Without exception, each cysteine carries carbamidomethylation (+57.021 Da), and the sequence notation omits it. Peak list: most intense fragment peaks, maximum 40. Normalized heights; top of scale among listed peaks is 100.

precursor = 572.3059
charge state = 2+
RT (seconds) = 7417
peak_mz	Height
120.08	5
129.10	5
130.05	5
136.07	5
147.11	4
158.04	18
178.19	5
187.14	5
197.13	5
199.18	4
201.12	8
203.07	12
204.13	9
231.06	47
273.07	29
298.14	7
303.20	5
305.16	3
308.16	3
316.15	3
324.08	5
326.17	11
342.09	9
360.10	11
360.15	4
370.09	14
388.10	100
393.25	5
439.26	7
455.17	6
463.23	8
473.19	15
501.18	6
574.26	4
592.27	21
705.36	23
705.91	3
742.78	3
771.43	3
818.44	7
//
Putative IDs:
* (pyro)-QITLLECVGK, probability 99%
Mods: cyclisation to pyroglutamate on the N-terminus | Elemental formula: C50H86N12O16S | Calculated mass: 1142.6005 Da | Matched intensity: 24% | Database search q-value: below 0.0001 | Source protein: Activin receptor type-1 (ACVR1, Q04771) | Location: 207-216 | Taxon: Homo sapiens | Observed mass: 1142.597 Da
Peak assignments: 705.36 [y6]; 592.27 [y5]; 326.17 [b3]; 204.13 [y2]; 463.23 [y4]; 818.44 [y7]; 439.26 [b4]; 303.20 [y3]; 197.13 [a2]; 129.10 [y1-H2O]; 574.26 [y5-H2O]; 147.11 [y1]; 308.16 [b3-H2O]

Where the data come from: Organism: Homo sapiens. Protease for the digest: trypsin. MS/MS acquired on Orbitrap Fusion Lumos.